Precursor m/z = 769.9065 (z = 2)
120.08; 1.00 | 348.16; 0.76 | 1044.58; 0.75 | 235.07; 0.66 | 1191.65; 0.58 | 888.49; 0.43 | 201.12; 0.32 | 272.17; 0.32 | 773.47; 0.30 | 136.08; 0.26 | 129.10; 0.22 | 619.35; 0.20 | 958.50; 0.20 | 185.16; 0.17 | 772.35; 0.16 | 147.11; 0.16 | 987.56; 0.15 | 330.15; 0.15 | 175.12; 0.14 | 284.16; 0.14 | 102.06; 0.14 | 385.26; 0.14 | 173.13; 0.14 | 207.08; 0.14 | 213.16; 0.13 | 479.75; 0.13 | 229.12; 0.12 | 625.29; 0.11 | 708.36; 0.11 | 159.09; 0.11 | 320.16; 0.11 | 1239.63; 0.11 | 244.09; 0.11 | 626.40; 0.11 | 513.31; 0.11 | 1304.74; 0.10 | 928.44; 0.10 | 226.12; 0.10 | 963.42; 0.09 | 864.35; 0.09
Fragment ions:
m/z 120.08: immonium F
m/z 173.13: int. SL-CO
m/z 175.12: y1
m/z 201.12: int. SL
m/z 207.08: a2
m/z 235.07: b2
m/z 272.17: y2
m/z 284.16: b3-CH4SO
m/z 320.16: a3
m/z 330.15: b3-H2O
m/z 348.16: b3
m/z 385.26: y3
m/z 513.31: y4
m/z 626.40: y5
m/z 773.47: y6
m/z 888.49: y7
m/z 987.56: y8
m/z 1044.58: y9
m/z 1191.65: y10
m/z 1304.74: y11
Shortlist:
* M[Oxidation]SLFGVDFLQLPR 99%
Modifications: oxidation on M1
Formula: C71H111N17O19S
Precursor mass error: +1.4 ppm
Intensity explained: 70%
Cleavages seen: 11 of 12
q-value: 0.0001
Precursor neutral mass: 1537.798 Da
Probably mixed in: WGEAGAEYVVESTGVFTTM[Oxidation]EK (3+), giving y1 147.11, y5 625.29, y6 772.35, b8 864.35, y8 928.44, b9 963.42

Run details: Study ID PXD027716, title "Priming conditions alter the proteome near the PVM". Sample from Mus musculus. Experimental condition: strain: T. gondii ME49 expressing GFP and luciferase; material: bone marrow-derived dendritic cells; treatment: Toxoplasma gondii infection; time: 2 h post-infection. enzyme=trypsin. Note that the data were acquired on Q Exactive HF with HCD fragmentation.